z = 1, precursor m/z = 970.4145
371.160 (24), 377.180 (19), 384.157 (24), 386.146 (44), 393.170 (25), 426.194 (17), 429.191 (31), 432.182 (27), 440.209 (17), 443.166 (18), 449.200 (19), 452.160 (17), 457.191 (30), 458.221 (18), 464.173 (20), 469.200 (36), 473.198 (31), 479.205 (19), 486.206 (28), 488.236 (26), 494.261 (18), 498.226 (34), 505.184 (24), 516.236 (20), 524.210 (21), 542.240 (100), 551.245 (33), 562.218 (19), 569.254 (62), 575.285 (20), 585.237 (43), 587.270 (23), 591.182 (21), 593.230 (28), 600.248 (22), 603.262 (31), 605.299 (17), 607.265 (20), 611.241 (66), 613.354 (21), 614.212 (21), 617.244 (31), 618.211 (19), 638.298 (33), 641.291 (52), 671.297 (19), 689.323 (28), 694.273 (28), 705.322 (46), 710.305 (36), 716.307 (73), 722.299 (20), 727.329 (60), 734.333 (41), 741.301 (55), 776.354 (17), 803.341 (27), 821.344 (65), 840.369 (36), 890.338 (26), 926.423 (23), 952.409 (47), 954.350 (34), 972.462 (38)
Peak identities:
384.157	y3 +FSM
542.240	y5 +GT
641.291	y6 +V
429.191	b4
486.206	b5 +G
587.270	b6 +T
734.333	b7 +F
821.344	b8 +S
524.210	y5-H2O
569.254	b6-H2O
716.307	b7-H2O
803.341	b8-H2O
458.221	a5
952.409	precursor-H2O
393.170	internal-GTFS
First choice: AEEVGTFSM, probability 99%
Elemental formula: C41H63N9O16S
Mass error: -4.3 ppm
Matched intensity: 32%
Bonds covered: 6 of 8
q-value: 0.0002
Source protein: Nuclear pore complex protein Nup50 (NUP50, Q9UKX7)
Protein positions: 21-29
Protein's organism: Homo sapiens
Neutral mass: 969.407 Da
Residues the ladder does not order: A1-E3

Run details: The biological material was derived from Homo sapiens. Sample conditions: material: pleural effusion cells; clinical group: epithelioid malignant pleural mesothelioma; extract: HLA class I peptides (W6/32 immunoprecipitation). Protease treatment was omitted before the peptides were measured. Acquisition instrument: Bruker Daltonics timsTOF series.